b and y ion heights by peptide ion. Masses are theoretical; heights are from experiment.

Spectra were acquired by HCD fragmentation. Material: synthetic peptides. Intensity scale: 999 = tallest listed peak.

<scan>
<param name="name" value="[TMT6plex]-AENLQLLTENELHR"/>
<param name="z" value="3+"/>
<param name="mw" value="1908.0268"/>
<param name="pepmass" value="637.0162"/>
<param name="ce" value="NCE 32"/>
<x>175.119 301.207 312.178 334.677 399.199 425.262 430.250 449.723 506.265 544.293 554.305 562.807 657.377 668.347 785.435 797.390 867.965 898.438 1011.522 1112.651 1124.606 1252.664</x>
<y>160 30 110 20 30 100 80 90 80 929 80 30 519 280 999 350 10 949 539 10 320 30</y>
<ion>"y1" "b1" "y2" "y5++" "y6++" "y3" "b2" "y7++" "y8++" "b3" "y4" "y9++" "b4" "y5" "b5" "y6" "b13++" "y7" "y8" "b8" "y9" "y10"</ion>
</scan>

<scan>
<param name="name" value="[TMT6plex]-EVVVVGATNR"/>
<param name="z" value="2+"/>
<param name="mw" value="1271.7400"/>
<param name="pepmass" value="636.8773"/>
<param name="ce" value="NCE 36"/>
<x>175.119 289.162 359.213 390.210 458.281 461.247 518.268 557.350 617.337 656.418 716.405 755.486 812.508 815.473 883.545 914.542 984.593</x>
<y>420 70 799 50 619 40 240 909 260 999 350 380 400 460 210 529 60</y>
<ion>"y1" "y2" "b1" "y3" "b2" "y4" "y5" "b3" "y6" "b4" "y7" "b5" "b6" "y8" "b7" "y9" "b8"</ion>
</scan>

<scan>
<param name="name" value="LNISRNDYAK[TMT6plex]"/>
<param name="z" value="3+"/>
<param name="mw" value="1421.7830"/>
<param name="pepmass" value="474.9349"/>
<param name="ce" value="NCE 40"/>
<x>228.134 376.276 447.313 498.277 541.793 598.335 610.376 655.357 813.421 839.446 1082.579</x>
<y>420 999 979 30 430 410 440 370 140 190 20</y>
<ion>"b2" "y1" "y2" "y6++" "y7++" "y8++" "y3" "y9++" "b7" "y5" "y7"</ion>
</scan>

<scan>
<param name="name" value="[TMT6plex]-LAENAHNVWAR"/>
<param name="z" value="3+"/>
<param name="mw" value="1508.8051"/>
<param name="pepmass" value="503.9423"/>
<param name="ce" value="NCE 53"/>
<x>175.119 246.156 323.177 343.254 414.291 432.235 433.240 531.304 543.334 645.347 657.377 728.414 782.406</x>
<y>619 190 10 999 919 150 40 110 899 170 659 130 30</y>
<ion>"y1" "y2" "y5++" "b1" "b2" "y3" "b6++" "y4" "b3" "y5" "b4" "b5" "y6"</ion>
</scan>